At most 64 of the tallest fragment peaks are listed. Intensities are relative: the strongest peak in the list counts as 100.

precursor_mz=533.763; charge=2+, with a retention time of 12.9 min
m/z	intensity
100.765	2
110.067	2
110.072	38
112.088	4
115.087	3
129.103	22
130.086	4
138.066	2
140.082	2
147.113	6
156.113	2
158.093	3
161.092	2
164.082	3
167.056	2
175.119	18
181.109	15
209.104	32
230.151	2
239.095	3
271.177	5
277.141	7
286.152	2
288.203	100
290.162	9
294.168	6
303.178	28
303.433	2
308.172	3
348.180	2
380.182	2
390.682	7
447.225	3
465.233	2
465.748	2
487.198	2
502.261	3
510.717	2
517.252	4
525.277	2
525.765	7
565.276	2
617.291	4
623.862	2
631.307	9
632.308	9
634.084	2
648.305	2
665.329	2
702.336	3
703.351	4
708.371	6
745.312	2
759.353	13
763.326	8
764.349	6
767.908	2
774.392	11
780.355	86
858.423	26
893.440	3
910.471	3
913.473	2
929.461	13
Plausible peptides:
1) HAVGHFDQR (confidence 0.99)
Molecular formula: C46H67N17O13 | Theoretical neutral mass: 1065.5104 Da | Share of listed intensity explained: 39% | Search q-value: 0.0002
Assignments: 175.12 y1; 303.18 y2; 565.28 y4; 702.34 y5; 759.35 y6; 380.18 y6++; 858.42 y7; 929.46 y8; 465.23 y8++; 209.10 b2; 308.17 b3; 764.35 b7; 158.09 y1-NH3; 286.15 y2-NH3; 290.16 b3-H2O; 631.31 b6-H2O; 181.11 a2; 110.07 Imm-H; 112.09 Imm-R-NH3

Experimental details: The digestion used trypsin. The measurements were made on Q Exactive HF-X.